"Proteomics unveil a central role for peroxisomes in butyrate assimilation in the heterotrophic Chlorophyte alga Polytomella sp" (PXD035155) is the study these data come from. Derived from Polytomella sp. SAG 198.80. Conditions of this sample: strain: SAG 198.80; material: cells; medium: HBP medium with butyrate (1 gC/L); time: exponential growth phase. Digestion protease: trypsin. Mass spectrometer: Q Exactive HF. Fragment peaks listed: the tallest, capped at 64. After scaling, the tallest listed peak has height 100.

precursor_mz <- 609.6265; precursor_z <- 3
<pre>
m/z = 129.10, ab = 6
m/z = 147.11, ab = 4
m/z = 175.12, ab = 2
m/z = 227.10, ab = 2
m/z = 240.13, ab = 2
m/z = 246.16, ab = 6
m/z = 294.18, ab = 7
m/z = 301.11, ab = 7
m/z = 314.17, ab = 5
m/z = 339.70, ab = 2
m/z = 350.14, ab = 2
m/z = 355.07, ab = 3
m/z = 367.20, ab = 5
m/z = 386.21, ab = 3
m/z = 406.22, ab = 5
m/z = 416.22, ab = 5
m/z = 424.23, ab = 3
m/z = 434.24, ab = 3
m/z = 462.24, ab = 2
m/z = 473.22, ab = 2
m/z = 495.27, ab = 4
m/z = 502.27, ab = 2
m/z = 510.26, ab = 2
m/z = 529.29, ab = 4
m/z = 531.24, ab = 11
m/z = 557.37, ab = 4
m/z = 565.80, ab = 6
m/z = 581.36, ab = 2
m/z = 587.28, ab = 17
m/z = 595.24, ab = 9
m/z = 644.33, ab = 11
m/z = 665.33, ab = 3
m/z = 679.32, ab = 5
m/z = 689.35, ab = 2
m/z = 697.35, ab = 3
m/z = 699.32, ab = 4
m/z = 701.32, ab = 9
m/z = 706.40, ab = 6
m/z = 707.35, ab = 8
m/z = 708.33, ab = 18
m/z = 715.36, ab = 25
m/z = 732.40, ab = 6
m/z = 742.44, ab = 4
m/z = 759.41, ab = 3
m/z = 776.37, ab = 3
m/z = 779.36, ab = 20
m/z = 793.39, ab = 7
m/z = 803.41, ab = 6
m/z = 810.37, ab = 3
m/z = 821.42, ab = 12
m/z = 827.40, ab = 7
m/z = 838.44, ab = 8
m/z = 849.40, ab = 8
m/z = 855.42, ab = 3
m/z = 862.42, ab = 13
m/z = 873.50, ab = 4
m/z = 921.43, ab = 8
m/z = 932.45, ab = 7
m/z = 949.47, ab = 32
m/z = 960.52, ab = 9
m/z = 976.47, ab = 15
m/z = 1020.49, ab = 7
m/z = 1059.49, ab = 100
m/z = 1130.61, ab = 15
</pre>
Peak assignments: 175.12 y1; 246.16 y2; 587.28 y5; 701.32 y6; 1059.49 y9; 707.35 y12²⁺; 301.11 b3; 473.22 internal PNFN
Proposed sequence: ADNLPEKPNFNPEDAR, good
Modifications: none
Formula: C78H119N23O28
Precursor error: -1.0 ppm
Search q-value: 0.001